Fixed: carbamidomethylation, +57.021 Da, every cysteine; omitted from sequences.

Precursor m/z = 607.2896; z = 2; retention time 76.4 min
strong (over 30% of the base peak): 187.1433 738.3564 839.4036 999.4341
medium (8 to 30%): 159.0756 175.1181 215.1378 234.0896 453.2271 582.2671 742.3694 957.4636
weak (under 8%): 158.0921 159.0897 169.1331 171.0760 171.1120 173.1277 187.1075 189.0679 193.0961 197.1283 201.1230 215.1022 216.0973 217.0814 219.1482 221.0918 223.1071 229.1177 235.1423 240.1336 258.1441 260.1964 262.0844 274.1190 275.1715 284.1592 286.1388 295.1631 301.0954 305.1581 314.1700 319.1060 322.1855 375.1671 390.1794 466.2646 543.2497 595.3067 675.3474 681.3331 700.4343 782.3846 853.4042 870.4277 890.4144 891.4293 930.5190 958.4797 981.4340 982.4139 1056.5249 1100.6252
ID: TICTGVEMFR 0.99
Modifications: only the fixed ones; Molecular formula: C51H84N14O16S2; Precursor mass error: +1.3 ppm; Matched intensity: 73%; Cleavages seen: 8 of 9; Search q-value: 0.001; Stretches of unproven order: T1-I2
Identified fragments: 187.1433 is a2+, 999.4341 is y8+, 738.3564 is y6+, 839.4036 is y7+, 215.1378 is b2+, 582.2671 is y4+, 175.1181 is y1+, 453.2271 is y3+, 159.0756 is int(TG), 234.0896 is int(CT-CO), 258.1441 is int(TGV), 262.0844 is int(CT), 681.3331 is y5+, 982.4139 is y8-NH3+, 301.0954 is int(CTG-H2O), 319.1060 is int(CTG), 322.1855 is y2+, 305.1581 is y2-NH3+, 229.1177 is int(VE), 286.1388 is int(GVE), 158.0921 is y1-NH3+, 375.1671 is b3+, 201.1230 is int(VE-CO), 197.1283 is b2-H2O+, 274.1190 is int(IC), 240.1336 is int(TGV-H2O)

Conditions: Cleavage enzyme: trypsin. Data were collected on Q Exactive.